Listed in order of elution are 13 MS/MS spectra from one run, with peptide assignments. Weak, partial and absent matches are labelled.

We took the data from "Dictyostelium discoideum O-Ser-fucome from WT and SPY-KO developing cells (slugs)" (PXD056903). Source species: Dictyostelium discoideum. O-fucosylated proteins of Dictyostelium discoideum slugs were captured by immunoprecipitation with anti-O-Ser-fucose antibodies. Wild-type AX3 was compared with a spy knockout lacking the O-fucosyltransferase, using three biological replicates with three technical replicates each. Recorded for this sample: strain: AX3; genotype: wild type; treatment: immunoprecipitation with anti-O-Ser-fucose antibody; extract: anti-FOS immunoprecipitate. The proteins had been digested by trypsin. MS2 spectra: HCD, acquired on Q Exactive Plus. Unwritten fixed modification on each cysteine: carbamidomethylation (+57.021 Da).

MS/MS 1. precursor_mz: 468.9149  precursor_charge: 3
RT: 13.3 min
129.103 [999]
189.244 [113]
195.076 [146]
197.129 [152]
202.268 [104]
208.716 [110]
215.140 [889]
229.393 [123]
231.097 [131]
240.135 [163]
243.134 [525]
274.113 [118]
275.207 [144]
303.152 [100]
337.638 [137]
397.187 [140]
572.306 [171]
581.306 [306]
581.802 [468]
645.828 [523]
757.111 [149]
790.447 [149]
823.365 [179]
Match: IEEIEEEKEKK picked at isotope +1
Confidence: moderate, 75%
Competing matches: none of these (very low, 25%)
Interpreted peaks:
- y2, 275.21
- y9^2+, 581.31
- y10^2+, 645.83
- b2, 243.13
- y1-H2O, 129.10
- y9-H2O^2+, 572.31
- a2, 215.14
- y9^2+ M+1, 581.80

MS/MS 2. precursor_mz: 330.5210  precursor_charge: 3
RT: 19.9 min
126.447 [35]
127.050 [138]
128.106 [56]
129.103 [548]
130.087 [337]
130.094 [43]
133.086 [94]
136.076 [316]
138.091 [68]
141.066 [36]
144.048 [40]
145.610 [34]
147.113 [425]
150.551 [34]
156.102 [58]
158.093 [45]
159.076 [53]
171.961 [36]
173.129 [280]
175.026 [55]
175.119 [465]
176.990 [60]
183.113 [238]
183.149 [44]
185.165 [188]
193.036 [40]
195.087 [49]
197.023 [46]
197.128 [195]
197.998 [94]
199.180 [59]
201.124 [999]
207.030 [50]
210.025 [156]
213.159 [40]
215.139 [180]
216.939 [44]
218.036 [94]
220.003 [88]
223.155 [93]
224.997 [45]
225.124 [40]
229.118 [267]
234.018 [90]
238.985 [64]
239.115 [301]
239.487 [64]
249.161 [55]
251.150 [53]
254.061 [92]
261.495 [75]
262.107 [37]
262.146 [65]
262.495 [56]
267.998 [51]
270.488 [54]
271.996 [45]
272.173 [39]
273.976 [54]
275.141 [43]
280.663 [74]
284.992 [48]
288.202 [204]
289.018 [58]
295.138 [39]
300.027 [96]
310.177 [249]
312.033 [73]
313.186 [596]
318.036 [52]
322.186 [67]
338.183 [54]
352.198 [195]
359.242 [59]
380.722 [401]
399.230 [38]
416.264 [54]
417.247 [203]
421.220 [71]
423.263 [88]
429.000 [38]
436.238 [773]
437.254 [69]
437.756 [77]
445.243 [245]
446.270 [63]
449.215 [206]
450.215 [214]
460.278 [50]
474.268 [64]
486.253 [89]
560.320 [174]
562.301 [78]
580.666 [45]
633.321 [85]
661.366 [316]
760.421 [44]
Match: VEVTHIYK picked at isotope +1
Confidence: very high, 99%
Theoretical neutral mass: 987.5389 Da | Organism: Dictyostelium discoideum
Interpreted peaks:
- y1, 147.11
- y2, 310.18
- y3, 423.26
- y4, 560.32
- y4^2+, 280.66
- y5, 661.37
- y6^2+, 380.72
- y7^2+, 445.24
- b2, 229.12
- y1-H2O, 129.10
- y1-NH3, 130.09
- y5-H2O^2+, 322.19
- y7-H2O^2+, 436.24
- a2, 201.12
- int. VTH, 338.18
- int. THI, 352.20
- immonium Y, 136.08

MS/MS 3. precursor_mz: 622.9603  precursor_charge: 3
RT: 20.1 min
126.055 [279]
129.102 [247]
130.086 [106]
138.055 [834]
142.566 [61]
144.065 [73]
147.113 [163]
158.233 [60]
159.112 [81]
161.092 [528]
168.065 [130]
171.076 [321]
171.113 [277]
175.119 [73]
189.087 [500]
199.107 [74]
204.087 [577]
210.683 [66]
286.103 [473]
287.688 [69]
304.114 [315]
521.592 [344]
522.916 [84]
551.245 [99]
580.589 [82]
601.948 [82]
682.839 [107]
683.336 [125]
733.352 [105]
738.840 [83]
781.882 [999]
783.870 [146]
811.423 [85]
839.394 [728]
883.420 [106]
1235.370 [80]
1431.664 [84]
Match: TSDPTSVDNTEKDDTIK picked at isotope +1
Confidence: high, 90%
Theoretical neutral mass: 1864.8538 Da | Organism: Dictyostelium discoideum
Interpreted peaks:
- y1, 147.11
- y12^2+, 682.84
- y13^2+, 733.35
- y14^2+, 781.88
- y14^3+, 521.59
- y15^2+, 839.39
- b2, 189.09
- b3, 304.11
- y1-H2O, 129.10
- y1-NH3, 130.09
- b2-H2O, 171.08
- b3-H2O, 286.10
- a2, 161.09
- int. PT-CO, 171.11
- int. PT, 199.11
- y12^2+ M+1, 683.34

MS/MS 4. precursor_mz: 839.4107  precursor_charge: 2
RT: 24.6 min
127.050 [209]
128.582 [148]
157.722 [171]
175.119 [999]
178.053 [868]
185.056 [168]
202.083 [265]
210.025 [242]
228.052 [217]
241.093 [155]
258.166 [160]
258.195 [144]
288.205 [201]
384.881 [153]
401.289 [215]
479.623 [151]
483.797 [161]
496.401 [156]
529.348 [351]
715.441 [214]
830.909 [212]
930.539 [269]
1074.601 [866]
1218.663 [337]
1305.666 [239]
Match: NSGGGSGSGSTNSVQLIR
Confidence: very high, 99%
Theoretical neutral mass: 1676.8078 Da | Precursor mass error: -0.6 ppm | Organism: Dictyostelium discoideum
Interpreted peaks:
- y1, 175.12
- y2, 288.21
- y3, 401.29
- y4, 529.35
- y6, 715.44
- y8, 930.54
- y10, 1074.60
- y12, 1218.66
- y13, 1305.67
- b2, 202.08
- b2-NH3, 185.06
- b3-H2O, 241.09
- precursor-NH3^2+, 830.91

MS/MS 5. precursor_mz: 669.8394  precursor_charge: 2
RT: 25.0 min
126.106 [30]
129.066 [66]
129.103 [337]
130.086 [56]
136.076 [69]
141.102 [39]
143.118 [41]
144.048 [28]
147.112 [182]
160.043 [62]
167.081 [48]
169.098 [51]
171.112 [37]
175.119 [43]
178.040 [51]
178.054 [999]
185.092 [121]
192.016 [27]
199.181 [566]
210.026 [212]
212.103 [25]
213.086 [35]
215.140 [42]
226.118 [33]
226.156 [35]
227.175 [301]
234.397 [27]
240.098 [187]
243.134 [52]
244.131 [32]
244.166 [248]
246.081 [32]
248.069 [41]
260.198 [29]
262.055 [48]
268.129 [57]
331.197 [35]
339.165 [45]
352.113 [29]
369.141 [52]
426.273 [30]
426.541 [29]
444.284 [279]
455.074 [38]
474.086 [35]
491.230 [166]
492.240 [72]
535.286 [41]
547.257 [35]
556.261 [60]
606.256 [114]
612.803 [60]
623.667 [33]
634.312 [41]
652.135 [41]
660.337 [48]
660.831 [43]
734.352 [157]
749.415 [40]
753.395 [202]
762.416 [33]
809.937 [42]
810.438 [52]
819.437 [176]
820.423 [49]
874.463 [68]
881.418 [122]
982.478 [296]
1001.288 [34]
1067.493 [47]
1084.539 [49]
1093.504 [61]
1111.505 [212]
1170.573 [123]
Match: LLETFKDCSPK picked at isotope +1
Confidence: high, 90%
Theoretical neutral mass: 1336.6697 Da | Organism: Dictyostelium discoideum
Interpreted peaks:
- y1, 147.11
- y2, 244.17
- y3, 331.20
- y4, 491.23
- y5, 606.26
- y6, 734.35
- y7, 881.42
- y8, 982.48
- y9, 1111.51
- y9^2+, 556.26
- y10^2+, 612.80
- b2, 227.18
- y1-H2O, 129.10
- y1-NH3, 130.09
- y2-H2O, 226.16
- y9-H2O, 1093.50
- y9-H2O^2+, 547.26
- a2, 199.18
- precursor-H2O^2+, 660.34
- precursor-NH3^2+, 660.83

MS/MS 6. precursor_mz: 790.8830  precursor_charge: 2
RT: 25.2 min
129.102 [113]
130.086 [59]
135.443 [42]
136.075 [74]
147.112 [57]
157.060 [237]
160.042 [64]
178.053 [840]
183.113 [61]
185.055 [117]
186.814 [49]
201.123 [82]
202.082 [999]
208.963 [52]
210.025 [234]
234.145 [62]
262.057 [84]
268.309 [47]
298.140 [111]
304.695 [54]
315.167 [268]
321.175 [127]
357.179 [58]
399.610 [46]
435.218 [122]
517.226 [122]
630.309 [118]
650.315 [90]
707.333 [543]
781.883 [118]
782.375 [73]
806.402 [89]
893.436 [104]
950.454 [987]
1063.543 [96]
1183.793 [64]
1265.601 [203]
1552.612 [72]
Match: SNLSDIGSVGSQNSSK picked at isotope +1
Confidence: very high, 99%
Theoretical neutral mass: 1578.7485 Da | Organism: Dictyostelium discoideum
Interpreted peaks:
- y1, 147.11
- y2, 234.15
- y3, 321.18
- y4, 435.22
- y6, 650.32
- y7, 707.33
- y8, 806.40
- y9, 893.44
- y10, 950.45
- y11, 1063.54
- y13, 1265.60
- b2, 202.08
- b3, 315.17
- b5, 517.23
- b6, 630.31
- y1-H2O, 129.10
- y1-NH3, 130.09
- b2-NH3, 185.06
- b3-NH3, 298.14
- int. LS-H2O, 183.11
- int. LS, 201.12

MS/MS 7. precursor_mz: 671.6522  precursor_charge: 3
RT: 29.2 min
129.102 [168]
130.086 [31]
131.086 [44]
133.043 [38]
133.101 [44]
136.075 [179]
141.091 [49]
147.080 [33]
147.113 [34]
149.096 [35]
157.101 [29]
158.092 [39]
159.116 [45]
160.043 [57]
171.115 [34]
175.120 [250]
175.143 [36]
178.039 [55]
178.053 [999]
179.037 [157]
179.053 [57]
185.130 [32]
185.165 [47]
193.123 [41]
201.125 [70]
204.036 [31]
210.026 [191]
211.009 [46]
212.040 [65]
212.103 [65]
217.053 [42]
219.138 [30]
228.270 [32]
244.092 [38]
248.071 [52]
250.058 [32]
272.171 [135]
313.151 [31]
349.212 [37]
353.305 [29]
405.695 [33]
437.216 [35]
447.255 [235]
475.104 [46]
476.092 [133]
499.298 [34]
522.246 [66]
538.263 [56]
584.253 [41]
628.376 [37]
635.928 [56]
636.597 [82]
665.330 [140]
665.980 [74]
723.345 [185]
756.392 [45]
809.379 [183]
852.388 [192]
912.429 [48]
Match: MGADLKENTTVENATFDR picked at isotope +1
Confidence: high, 90%
Theoretical neutral mass: 2010.9317 Da | Organism: Dictyostelium discoideum
Interpreted peaks:
- y1, 175.12
- y3, 437.22
- y4, 538.26
- y6, 723.35
- y7, 852.39
- y1-NH3, 158.09
- b10-H2O^2+, 522.25

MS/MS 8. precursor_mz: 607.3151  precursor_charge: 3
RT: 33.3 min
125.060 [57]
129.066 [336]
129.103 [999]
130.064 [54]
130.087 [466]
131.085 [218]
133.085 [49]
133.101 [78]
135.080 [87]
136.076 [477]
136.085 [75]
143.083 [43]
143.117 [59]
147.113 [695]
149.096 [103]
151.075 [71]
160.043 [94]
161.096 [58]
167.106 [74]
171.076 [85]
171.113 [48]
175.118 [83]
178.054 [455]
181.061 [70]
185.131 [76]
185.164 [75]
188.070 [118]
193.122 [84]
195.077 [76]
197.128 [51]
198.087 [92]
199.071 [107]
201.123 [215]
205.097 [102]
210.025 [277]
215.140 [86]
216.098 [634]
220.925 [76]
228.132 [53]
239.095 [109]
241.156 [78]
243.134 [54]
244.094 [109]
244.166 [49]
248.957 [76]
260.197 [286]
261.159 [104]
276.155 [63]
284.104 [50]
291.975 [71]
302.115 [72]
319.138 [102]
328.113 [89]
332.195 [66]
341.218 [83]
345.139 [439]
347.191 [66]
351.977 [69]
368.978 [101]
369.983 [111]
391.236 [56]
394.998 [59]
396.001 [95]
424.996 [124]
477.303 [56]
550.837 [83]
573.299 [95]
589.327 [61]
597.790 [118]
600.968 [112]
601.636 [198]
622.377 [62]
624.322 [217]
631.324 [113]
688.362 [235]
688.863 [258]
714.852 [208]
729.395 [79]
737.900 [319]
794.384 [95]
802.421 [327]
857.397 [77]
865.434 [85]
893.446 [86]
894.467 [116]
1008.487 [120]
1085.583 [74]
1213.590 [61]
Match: TNEVKIDRDVEEMLK picked at isotope +1
Confidence: very high, 99%
Theoretical neutral mass: 1817.9193 Da | Organism: Dictyostelium discoideum
Interpreted peaks:
- y1, 147.11
- y2, 260.20
- y3, 391.24
- y10^2+, 624.32
- y11^2+, 688.36
- y12^2+, 737.90
- y13^2+, 802.42
- y14^3+, 573.30
- b2, 216.10
- b3, 345.14
- b12^2+, 714.85
- y1-H2O, 129.10
- y1-NH3, 130.09
- b2-H2O, 198.09
- b2-NH3, 199.07
- b3-NH3, 328.11
- y11^2+ M+1, 688.86

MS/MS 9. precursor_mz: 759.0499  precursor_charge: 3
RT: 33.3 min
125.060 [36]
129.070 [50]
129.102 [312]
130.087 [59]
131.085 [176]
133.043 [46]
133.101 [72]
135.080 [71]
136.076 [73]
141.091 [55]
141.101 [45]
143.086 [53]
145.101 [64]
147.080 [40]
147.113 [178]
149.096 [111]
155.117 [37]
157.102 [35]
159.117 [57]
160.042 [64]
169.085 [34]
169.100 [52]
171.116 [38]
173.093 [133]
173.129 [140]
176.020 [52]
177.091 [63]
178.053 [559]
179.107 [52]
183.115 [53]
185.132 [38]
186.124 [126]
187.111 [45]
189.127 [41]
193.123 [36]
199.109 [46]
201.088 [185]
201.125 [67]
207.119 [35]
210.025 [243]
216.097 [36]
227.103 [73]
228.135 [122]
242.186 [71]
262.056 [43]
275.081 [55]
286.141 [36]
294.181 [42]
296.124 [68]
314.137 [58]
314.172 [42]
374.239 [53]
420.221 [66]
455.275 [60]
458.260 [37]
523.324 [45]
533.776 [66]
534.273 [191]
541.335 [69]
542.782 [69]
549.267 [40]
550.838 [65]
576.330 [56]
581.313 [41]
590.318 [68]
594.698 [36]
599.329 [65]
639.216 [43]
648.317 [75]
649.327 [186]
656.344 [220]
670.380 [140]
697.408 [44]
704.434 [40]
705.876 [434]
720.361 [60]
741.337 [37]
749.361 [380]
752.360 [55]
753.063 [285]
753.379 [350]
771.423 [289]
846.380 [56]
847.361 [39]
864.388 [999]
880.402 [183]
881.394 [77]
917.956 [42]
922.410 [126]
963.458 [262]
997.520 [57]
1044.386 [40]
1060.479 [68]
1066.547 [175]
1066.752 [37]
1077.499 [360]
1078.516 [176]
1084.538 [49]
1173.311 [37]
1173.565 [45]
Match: AELKVETPESLNVDTNCNLK picked at isotope +1
Confidence: very high, 99%
Theoretical neutral mass: 2273.1209 Da | Organism: Dictyostelium discoideum
Interpreted peaks:
- y1, 147.11
- y3, 374.24
- y4, 534.27
- y5, 648.32
- y6, 749.36
- y7, 864.39
- y8, 963.46
- y9, 1077.50
- y13^2+, 752.36
- b2, 201.09
- b3, 314.17
- b5, 541.34
- b6, 670.38
- b7, 771.42
- b9, 997.52
- b10^2+, 542.78
- b11^2+, 599.33
- b12^2+, 656.34
- b13^2+, 705.88
- y1-H2O, 129.10
- y1-NH3, 130.09
- y2-H2O, 242.19
- y3-NH3^2+, 179.11
- y7-H2O, 846.38
- y7-NH3, 847.36
- y9-NH3, 1060.48
- y10-NH3, 1173.57
- b5-H2O, 523.32
- b10-H2O, 1066.55
- b10-H2O^2+, 533.78
- b11-H2O^2+, 590.32
- a2, 173.09
- int. SL-CO, 173.13
- int. TP, 199.11
- int. SL, 201.13
- int. TN, 216.10
- int. PE, 227.10
- int. LN, 228.14
- int. NC, 275.08
- int. PES-H2O, 296.12
- int. PES, 314.14
- int. KVET, 458.26
- immonium C(cam), 133.04

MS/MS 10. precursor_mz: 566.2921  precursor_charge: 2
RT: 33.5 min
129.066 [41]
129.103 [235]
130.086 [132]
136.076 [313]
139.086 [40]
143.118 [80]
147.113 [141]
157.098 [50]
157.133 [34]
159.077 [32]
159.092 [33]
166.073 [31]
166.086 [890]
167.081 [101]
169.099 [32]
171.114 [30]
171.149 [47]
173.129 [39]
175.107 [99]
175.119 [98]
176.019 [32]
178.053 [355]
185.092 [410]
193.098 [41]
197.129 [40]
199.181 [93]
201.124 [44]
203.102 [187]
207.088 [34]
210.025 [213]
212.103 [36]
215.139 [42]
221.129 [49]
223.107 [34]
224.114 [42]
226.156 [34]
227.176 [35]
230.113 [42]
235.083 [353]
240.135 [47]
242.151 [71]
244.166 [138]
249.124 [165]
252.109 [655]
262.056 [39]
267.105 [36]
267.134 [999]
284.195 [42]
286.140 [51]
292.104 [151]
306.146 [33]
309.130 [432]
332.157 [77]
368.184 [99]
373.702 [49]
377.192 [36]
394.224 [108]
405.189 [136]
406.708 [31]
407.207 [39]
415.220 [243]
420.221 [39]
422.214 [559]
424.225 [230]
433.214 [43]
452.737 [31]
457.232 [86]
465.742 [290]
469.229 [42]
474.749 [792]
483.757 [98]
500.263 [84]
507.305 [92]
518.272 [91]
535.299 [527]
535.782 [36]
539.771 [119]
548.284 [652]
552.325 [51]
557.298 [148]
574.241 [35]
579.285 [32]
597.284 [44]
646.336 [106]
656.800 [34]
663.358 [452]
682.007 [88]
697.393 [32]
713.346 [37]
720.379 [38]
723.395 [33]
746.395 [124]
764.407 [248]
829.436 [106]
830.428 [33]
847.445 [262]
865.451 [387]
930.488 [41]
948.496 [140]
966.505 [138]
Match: NHGLLQTTTF
Confidence: very high, 99%
Theoretical neutral mass: 1130.5720 Da | Precursor mass error: -2.1 ppm | Organism: Dictyostelium discoideum
Interpreted peaks:
- y1, 166.09
- y2, 267.13
- y3, 368.18
- y4, 469.23
- y5, 597.28
- b2, 252.11
- b3, 309.13
- b4, 422.21
- b5, 535.30
- b6, 663.36
- b7, 764.41
- b8, 865.45
- b9, 966.51
- b9^2+, 483.76
- y2-H2O, 249.12
- y5-H2O, 579.29
- y9-H2O^2+, 500.26
- b2-NH3, 235.08
- b3-NH3, 292.10
- b4-NH3, 405.19
- b5-NH3, 518.27
- b6-NH3, 646.34
- b7-H2O, 746.40
- b7-H2O^2+, 373.70
- b8-H2O, 847.45
- b8-H2O^2+, 424.23
- b9-H2O, 948.50
- b9-H2O^2+, 474.75
- a2, 224.11
- a5, 507.31
- int. GL-CO, 143.12
- int. GL, 171.11
- int. TT-CO, 175.11
- int. TT-H2O, 185.09
- int. LL-CO, 199.18
- int. TT, 203.10
- int. QT-H2O, 212.10
- int. LL, 227.18
- int. QT, 230.11
- int. LQ, 242.15
- int. GLL, 284.20

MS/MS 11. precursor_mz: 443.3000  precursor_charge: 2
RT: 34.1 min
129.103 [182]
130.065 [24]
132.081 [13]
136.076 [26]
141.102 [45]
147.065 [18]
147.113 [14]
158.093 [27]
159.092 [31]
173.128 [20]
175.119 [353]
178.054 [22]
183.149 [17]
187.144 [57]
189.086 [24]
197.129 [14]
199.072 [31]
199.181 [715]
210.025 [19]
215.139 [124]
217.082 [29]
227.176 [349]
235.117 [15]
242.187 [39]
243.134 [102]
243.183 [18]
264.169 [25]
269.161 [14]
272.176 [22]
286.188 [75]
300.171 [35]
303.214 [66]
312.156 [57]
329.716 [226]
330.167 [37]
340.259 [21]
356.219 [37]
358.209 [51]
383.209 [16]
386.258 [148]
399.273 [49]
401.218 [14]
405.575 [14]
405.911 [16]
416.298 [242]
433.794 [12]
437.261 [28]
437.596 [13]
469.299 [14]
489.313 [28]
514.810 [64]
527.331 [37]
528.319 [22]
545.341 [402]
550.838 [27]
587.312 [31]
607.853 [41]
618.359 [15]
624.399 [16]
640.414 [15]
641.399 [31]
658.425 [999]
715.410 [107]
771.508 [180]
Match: LIELIRK picked at isotope +1
Confidence: low, 50%
Competing matches: LLEILRK picked at isotope +1 (low, 50%)
Mass alone cannot separate the I and L versions.
Interpreted peaks (first sequence):
- y1, 147.11
- y2, 303.21
- y3, 416.30
- y5, 658.43
- y5^2+, 329.72
- y6, 771.51
- y6^2+, 386.26
- b2, 227.18
- b3, 356.22
- b4, 469.30
- y1-H2O, 129.10
- y2-NH3, 286.19
- y3-NH3, 399.27
- y5-H2O, 640.41
- y5-NH3, 641.40
- a2, 199.18
- precursor-H2O^2+, 433.79
- int. IE-CO, 215.14
- int. IE, 243.13

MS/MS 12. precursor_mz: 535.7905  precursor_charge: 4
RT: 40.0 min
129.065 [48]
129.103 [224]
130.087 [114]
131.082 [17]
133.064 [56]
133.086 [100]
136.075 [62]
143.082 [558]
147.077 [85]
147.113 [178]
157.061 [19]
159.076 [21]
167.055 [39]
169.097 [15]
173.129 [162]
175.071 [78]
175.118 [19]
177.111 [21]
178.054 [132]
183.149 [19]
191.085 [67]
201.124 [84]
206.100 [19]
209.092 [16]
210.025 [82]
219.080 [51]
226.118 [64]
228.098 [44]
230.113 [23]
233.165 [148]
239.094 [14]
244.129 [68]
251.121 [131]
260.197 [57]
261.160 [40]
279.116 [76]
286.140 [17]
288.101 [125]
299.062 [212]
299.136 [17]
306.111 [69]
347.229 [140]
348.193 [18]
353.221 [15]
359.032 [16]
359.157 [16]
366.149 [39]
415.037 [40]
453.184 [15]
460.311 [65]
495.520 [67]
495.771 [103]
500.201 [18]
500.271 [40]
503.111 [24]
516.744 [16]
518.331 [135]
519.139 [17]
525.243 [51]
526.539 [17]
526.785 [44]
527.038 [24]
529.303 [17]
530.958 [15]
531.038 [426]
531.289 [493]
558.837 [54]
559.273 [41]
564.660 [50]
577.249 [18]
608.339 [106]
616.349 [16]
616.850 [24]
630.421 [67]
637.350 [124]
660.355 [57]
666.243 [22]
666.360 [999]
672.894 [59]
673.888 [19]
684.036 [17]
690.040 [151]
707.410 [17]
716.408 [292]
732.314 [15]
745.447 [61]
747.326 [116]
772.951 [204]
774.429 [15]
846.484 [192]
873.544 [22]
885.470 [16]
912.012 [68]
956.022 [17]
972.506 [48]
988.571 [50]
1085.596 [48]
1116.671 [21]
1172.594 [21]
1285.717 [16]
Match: AASSMFISLDKDKDGIISIK picked at isotope +1
Confidence: very high, 99%
Theoretical neutral mass: 2138.1293 Da | Organism: Dictyostelium discoideum
Interpreted peaks:
- y1, 147.11
- y2, 260.20
- y3, 347.23
- y4, 460.31
- y6, 630.42
- y7, 745.45
- y8, 873.54
- y9, 988.57
- y10, 1116.67
- y10^2+, 558.84
- y11^2+, 616.35
- y12^2+, 672.89
- y13^2+, 716.41
- y14^2+, 772.95
- y15^2+, 846.48
- y15^3+, 564.66
- y16^2+, 912.01
- y16^3+, 608.34
- y17^3+, 637.35
- y18^3+, 666.36
- y19^3+, 690.04
- b2, 143.08
- b3, 230.11
- y1-H2O, 129.10
- y1-NH3, 130.09
- b4-H2O, 299.14
- b6-H2O, 577.25
- precursor-H2O^4+, 531.04
- precursor-NH3^4+, 531.29
- int. AS-CO, 131.08
- int. SS-CO, 147.08
- int. SS-H2O, 157.06
- int. AS, 159.08
- int. IS-CO, 173.13
- int. SS, 175.07
- int. SM-CO, 191.09
- int. IS, 201.12
- int. SM, 219.08
- int. FI-CO, 233.17
- int. DK, 244.13
- int. MF-CO, 251.12
- int. FI, 261.16
- int. MF, 279.12
- int. DGI, 286.14
- int. SSM-H2O, 288.10
- int. SSM, 306.11
- int. FIS, 348.19
- int. DKD, 359.16
- int. SMF, 366.15
- int. SSMF, 453.18
- y11^2+ M+1, 616.85

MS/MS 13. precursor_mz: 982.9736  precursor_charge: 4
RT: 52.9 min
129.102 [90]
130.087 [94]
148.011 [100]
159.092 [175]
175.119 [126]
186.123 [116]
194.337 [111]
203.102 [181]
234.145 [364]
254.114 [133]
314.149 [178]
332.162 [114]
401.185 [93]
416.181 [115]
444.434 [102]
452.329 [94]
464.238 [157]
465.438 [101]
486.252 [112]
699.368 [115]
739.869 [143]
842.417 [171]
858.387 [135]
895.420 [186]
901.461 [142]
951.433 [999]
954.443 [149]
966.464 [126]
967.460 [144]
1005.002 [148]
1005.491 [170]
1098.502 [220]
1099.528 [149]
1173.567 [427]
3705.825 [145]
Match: TTPSLSSGGLFSTTSASPFSIPSSTSSSGLFGSTNQTESK picked at isotope +1
Confidence: low, 60%
Competing matches: none of these (low, 40%)
Interpreted peaks:
- y2, 234.15
- y4, 464.24
- y9, 951.43
- y10, 1098.50
- y23^2+, 1173.57
- b2, 203.10
- b10, 901.46
- y1-H2O, 129.10
- y1-NH3, 130.09
- int. SPF-H2O, 314.15
- int. SPF, 332.16